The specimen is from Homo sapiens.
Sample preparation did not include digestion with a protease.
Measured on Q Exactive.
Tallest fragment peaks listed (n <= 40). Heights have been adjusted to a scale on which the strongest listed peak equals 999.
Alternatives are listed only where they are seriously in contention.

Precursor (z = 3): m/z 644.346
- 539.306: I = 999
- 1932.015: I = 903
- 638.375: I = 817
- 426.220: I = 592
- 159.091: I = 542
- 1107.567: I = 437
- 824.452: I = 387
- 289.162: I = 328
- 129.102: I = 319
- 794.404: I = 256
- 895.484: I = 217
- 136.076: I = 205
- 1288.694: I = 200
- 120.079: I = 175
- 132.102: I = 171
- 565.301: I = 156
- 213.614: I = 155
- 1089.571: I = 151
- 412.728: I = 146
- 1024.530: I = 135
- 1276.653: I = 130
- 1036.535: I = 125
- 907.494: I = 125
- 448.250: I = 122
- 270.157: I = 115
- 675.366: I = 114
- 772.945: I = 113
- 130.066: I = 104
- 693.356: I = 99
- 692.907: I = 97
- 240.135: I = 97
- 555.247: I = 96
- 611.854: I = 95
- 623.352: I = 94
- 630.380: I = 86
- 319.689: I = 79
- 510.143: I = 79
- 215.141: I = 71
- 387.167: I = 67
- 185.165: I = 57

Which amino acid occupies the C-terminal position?
R, that is, arginine.

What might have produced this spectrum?
[-17.0265]-QPEKVQTLEAWVIHGGR
Certainty: 0.99
Alternative assignments: none

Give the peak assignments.
289.162	y3+ +GGR
426.220	y4+ +H
213.614	y4++
539.306	y5+ +I
270.157	y5++
638.375	y6+ +V
319.689	y6++
824.452	y7+ +W
412.728	y7++
895.484	y8+ +A
448.250	y8++
1024.530	y9+ +E
565.301	b5+
693.356	b6+ +Q
794.404	b7+ +T
907.494	b8+ +L
1036.535	b9+ +E
1107.567	b10+ +A
1089.571	b10-H2O+
215.141	int. TL
387.167	int. EAW
159.091	Imm-W

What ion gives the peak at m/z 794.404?
m/z: 794.404 | Ion: b7+ | Description: the first 7 residues (QPEKVQT), charge 1+

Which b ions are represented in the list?
b5, b6, b7, b8, b9 and b10.

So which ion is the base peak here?
mz=539.306; ion=y5+; description=the last 5 residues (IHGGR), charge 1+